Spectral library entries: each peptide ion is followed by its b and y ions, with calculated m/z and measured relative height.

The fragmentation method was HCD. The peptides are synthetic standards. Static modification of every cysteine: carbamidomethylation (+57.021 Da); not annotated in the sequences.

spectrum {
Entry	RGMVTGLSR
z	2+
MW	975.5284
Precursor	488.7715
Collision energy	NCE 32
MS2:
175.119|100.0 (y(1))
533.304|28.6 (y(5))
602.308|57.1 (b(6))
632.373|14.3 (y(6))
715.392|57.1 (b(7))
763.413|28.6 (y(7))
802.424|57.1 (b(8))
820.435|100.0 (y(8))
}

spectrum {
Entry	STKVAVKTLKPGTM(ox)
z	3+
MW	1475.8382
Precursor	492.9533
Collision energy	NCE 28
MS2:
166.053|20.0 (y(1))
189.087|14.0 (b(2))
267.101|3.0 (y(2))
317.182|4.0 (b(3))
331.681|2.0 (y(6)++)
357.729|5.0 (b(7)++)
382.205|10.0 (y(7)++)
408.253|13.0 (b(8)++)
416.250|10.0 (b(4))
421.175|41.0 (y(4))
446.252|13.0 (y(8)++)
464.795|3.0 (b(9)++)
487.287|100.0 (b(5))
495.786|3.0 (y(9)++)
528.842|8.0 (b(10)++)
531.305|7.0 (y(10)++)
549.270|25.0 (y(5))
580.839|23.0 (y(11)++)
586.356|32.0 (b(6))
605.880|2.0 (b(12)++)
644.886|41.0 (y(12)++)
656.403|9.0 (b(13)++)
662.354|24.0 (y(6))
695.410|5.0 (y(13)++)
714.451|12.0 (b(7))
763.402|36.0 (y(7))
891.497|4.0 (y(8))
928.583|2.0 (b(9))
}

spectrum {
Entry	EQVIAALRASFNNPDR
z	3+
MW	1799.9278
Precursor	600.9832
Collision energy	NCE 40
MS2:
175.119|100.0 (y(1))
258.108|51.7 (b(2))
290.146|3.4 (y(2))
357.177|7.9 (b(3))
387.199|18.0 (y(3))
501.242|5.6 (y(4))
538.765|4.5 (y(9)++)
595.307|7.9 (y(10)++)
615.284|5.6 (y(5))
630.826|27.0 (y(11)++)
666.344|83.2 (y(12)++)
722.886|61.8 (y(13)++)
762.353|4.5 (y(6))
772.421|40.5 (y(14)++)
849.385|9.0 (y(7))
920.422|15.7 (y(8))
}

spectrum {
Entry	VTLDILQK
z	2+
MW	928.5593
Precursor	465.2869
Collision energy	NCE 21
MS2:
147.113|6.0 (y(1))
201.123|62.0 (b(2))
275.171|4.0 (y(2))
365.229|8.0 (y(6)++)
388.255|5.0 (y(3))
415.753|9.0 (y(7)++)
429.234|3.0 (b(4))
501.340|7.0 (y(4))
542.318|2.0 (b(5))
616.366|26.0 (y(5))
655.403|1.0 (b(6))
729.451|100.0 (y(6))
783.461|1.0 (b(7))
830.498|38.0 (y(7))
}

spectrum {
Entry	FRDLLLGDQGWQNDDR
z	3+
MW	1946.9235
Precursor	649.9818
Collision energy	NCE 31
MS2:
175.119|34.0 (y(1))
290.146|47.0 (y(2))
304.177|5.0 (b(2))
323.190|2.0 (b(5)++)
324.141|3.0 (y(5)++)
379.732|4.0 (b(6)++)
405.173|13.0 (y(3))
417.180|5.0 (y(6)++)
419.204|11.0 (b(3))
465.756|5.0 (b(8)++)
519.216|70.0 (y(4))
532.288|19.0 (b(4))
558.296|10.0 (b(10)++)
645.372|77.0 (b(5))
647.274|100.0 (y(5))
651.336|3.0 (b(11)++)
715.365|3.0 (b(12)++)
758.456|54.0 (b(6))
815.477|25.0 (b(7))
833.354|41.0 (y(6))
890.375|81.0 (y(7))
930.504|62.0 (b(8))
1018.434|8.0 (y(8))
1058.563|18.0 (b(9))
1115.584|40.0 (b(10))
1133.461|3.0 (y(9))
1190.482|12.0 (y(10))
1301.664|5.0 (b(11))
}

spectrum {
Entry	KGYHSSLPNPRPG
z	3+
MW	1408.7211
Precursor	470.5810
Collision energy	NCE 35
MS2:
173.092|6.0 (y(2))
213.627|3.0 (y(4)++)
243.627|4.0 (b(4)++)
287.143|5.0 (b(5)++)
319.174|30.0 (y(6)++)
329.193|3.0 (y(3))
330.659|13.0 (b(6)++)
349.187|1.0 (b(3))
387.201|7.0 (b(7)++)
426.246|75.0 (y(4))
435.727|2.0 (b(8)++)
486.246|9.0 (b(4))
540.289|27.0 (y(5))
573.278|3.0 (b(5))
637.342|100.0 (y(6))
641.320|2.0 (y(12)++)
660.310|14.0 (b(6))
750.426|3.0 (y(7))
773.394|16.0 (b(7))
837.458|3.0 (y(8))
924.490|2.0 (y(9))
}

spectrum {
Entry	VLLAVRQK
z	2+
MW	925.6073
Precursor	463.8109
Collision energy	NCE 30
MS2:
147.113|3.0 (y(1))
213.160|48.0 (b(2))
301.193|4.0 (y(5)++)
326.244|6.0 (b(3))
357.735|35.0 (y(6)++)
397.281|2.0 (b(4))
414.277|22.0 (y(7)++)
431.272|6.0 (y(3))
530.341|19.0 (y(4))
601.378|57.0 (y(5))
652.450|1.0 (b(6))
714.462|100.0 (y(6))
780.509|1.0 (b(7))
827.546|11.0 (y(7))
}

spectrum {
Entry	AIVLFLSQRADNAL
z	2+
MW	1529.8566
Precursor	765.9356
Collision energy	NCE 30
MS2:
132.102|4.0 (y(1))
185.128|67.0 (b(2))
203.139|8.0 (y(2))
284.197|100.0 (b(3))
317.182|2.0 (y(3))
397.281|30.0 (b(4))
544.349|23.0 (b(5))
657.433|4.0 (b(6))
659.347|13.0 (y(6))
700.388|2.0 (b(13)++)
744.465|2.0 (b(7))
787.406|17.0 (y(7))
874.438|72.0 (y(8))
987.522|62.0 (y(9))
1028.625|9.0 (b(9))
1099.662|6.0 (b(10))
1134.590|68.0 (y(10))
1214.689|13.0 (b(11))
1247.674|34.0 (y(11))
1328.732|7.0 (b(12))
1346.743|12.0 (y(12))
1399.769|2.0 (b(13))
}

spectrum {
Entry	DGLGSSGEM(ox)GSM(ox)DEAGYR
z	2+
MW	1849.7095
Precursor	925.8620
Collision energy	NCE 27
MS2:
175.119|27.6 (y(1))
286.140|17.2 (b(3))
338.182|10.3 (y(2))
343.161|20.7 (b(4))
395.204|58.6 (y(3))
430.193|20.7 (b(5))
466.241|41.4 (y(4))
517.225|13.8 (b(6))
574.247|6.9 (b(7))
574.721|3.4 (y(10)++)
595.283|17.2 (y(5))
667.753|10.3 (y(12)++)
703.289|17.2 (b(8))
710.310|24.1 (y(6))
711.269|31.0 (y(13)++)
754.785|34.5 (y(14)++)
783.296|100.0 (y(15)++)
839.838|34.5 (y(16)++)
850.325|17.2 (b(9))
857.346|17.2 (y(7))
868.349|17.2 (y(17)++)
907.346|6.9 (b(10))
944.378|20.7 (y(8))
994.378|3.4 (b(11))
1001.399|75.9 (y(9))
1148.435|44.8 (y(10))
1256.441|6.9 (b(13))
1277.477|13.8 (y(11))
1334.499|44.8 (y(12))
1385.483|6.9 (b(14))
1421.531|31.0 (y(13))
1456.520|6.9 (b(15))
1508.563|6.9 (y(14))
1565.584|6.9 (y(15))
}